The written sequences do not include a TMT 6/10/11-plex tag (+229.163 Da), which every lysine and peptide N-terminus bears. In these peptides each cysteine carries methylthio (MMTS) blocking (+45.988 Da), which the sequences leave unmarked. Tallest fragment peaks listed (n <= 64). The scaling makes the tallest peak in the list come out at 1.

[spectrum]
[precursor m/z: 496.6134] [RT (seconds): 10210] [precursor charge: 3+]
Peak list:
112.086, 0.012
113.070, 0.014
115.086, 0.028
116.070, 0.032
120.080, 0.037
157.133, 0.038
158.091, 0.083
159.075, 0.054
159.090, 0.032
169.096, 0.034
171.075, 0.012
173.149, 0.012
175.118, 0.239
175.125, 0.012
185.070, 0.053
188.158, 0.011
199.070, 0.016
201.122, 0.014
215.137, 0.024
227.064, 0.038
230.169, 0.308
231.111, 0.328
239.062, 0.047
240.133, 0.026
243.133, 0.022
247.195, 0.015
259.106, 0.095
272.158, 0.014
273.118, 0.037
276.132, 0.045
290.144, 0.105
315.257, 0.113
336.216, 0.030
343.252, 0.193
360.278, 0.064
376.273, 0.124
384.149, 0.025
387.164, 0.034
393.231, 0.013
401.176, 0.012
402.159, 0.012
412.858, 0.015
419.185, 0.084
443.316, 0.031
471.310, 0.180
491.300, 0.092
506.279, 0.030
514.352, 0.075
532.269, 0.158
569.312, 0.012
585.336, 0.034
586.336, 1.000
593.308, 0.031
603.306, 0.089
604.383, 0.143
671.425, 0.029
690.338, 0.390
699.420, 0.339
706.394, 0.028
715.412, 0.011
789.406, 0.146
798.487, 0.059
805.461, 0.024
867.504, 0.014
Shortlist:
1) LQDIVSALEDR	99%
Modifications: only the fixed ones | Formula: C61[13C]4H111N16[15N]O22 | Calculated mass: 1486.8194 Da | Mass error: -0.7 ppm | Explained intensity: 69% | Cleavages seen: 10 of 10 | Neutral mass: 1486.818 Da | Residues whose order the peaks leave open: none
Marked peaks:
- b_3, 586.336
- y_6, 690.338
- b_4, 699.420
- whole tag, 230.169
- y_1, 175.118
- b_1, 343.252
- b_2, 471.310
- y_4, 532.269
- y_7, 789.406
- a_1, 315.257
- y_2, 290.144
- y_5, 603.306
- y_3, 419.185
- y_1-NH3, 158.091
- b_5, 798.487
- internal SA, 159.075
- y_2-NH3, 273.118
- a_2, 443.316
- a_4, 671.425
- internal LE-CO, 215.137
- internal LE, 243.133
- b_6-H2O, 867.504
- internal SAL, 272.158
- y_3-H2O, 401.176
- y_3-NH3, 402.159
- Imm-R-NH3, 112.086
- b_3-NH3, 569.312

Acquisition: Species listed for the study: Mus musculus and Rattus norvegicus. Proteins were digested with trypsin. The mass spectrometer used for acquisition was Q Exactive HF.